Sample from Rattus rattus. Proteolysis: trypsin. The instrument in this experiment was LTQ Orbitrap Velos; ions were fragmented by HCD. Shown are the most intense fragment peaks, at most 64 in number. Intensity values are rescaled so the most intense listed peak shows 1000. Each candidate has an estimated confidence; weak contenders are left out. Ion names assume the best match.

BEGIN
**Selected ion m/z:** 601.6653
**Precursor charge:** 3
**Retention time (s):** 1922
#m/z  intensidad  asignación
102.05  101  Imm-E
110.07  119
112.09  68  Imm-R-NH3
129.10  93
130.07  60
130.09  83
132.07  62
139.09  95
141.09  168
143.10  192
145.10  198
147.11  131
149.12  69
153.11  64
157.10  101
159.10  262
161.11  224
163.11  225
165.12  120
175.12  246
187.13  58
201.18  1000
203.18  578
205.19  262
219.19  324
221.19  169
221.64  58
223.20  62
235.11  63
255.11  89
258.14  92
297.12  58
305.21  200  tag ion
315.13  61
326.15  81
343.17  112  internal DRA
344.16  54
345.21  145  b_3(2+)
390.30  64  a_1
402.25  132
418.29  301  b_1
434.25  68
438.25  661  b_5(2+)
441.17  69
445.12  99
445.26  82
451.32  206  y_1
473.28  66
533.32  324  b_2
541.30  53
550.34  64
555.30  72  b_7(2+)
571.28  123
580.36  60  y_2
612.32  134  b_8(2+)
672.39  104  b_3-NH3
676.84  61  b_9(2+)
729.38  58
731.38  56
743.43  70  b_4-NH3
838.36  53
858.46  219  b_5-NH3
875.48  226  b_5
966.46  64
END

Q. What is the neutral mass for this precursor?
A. With 1.00728 as the proton mass, (m/z − 1.00728) × 3 = 1801.974 Da.

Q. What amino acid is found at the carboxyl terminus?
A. Lysine (K).

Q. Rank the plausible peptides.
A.
1) [iTRAQ8plex]-IDRADFSNEK[iTRAQ8plex] (99%)

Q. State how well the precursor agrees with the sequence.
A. Theory gives m/z 601.6667; the error is then -2.4 ppm.

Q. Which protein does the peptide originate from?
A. Acylphosphatase-2 (Acyp2, P35745, Rattus norvegicus), residues 74 to 83.

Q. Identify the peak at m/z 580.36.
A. m/z 580.36 is assigned as y_2, that is, the last 2 residues (EK), charge 1+.

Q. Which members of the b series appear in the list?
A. b1, b2, b3, b5, b7, b8 and b9.